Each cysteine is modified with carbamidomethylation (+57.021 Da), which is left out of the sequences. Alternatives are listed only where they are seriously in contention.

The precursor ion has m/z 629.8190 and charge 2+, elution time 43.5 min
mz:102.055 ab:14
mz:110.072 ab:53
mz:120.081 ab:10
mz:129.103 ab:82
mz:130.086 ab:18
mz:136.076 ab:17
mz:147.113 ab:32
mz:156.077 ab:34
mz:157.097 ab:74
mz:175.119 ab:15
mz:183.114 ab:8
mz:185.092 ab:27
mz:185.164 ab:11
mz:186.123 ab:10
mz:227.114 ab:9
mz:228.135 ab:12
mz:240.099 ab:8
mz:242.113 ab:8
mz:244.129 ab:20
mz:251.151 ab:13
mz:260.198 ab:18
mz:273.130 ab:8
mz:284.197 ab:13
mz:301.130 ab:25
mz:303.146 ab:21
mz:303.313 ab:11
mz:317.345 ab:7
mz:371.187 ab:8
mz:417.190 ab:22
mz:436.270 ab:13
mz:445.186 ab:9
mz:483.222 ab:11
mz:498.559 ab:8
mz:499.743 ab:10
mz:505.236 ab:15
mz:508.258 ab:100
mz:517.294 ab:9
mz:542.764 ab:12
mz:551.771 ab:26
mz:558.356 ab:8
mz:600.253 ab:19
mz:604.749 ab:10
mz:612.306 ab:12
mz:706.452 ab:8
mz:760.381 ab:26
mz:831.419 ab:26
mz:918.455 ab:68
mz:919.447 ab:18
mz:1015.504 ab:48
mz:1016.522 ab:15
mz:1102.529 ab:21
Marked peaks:
- imm(E), 102.055
- a2, 129.103
- y1-NH3, 130.086
- y1, 147.113
- b2, 157.097
- internal SP, 185.092
- b3, 244.129
- y2, 260.198
- y9-NH3++, 499.743
- y9++, 508.258
- y4, 517.294
- y10-H2O++, 542.764
- y10++, 551.771
- y6, 760.381
- y7, 831.419
- y8, 918.455
- y9, 1015.504
- y10, 1102.529
Top hit: GVSPSANEQELK
Certainty: 99%
Mods: none
Precursor mass error: +2.7 ppm
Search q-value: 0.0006
Precursor neutral mass: 1257.623 Da

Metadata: Cleavage enzyme: trypsin. Precursor fragmentation: HCD.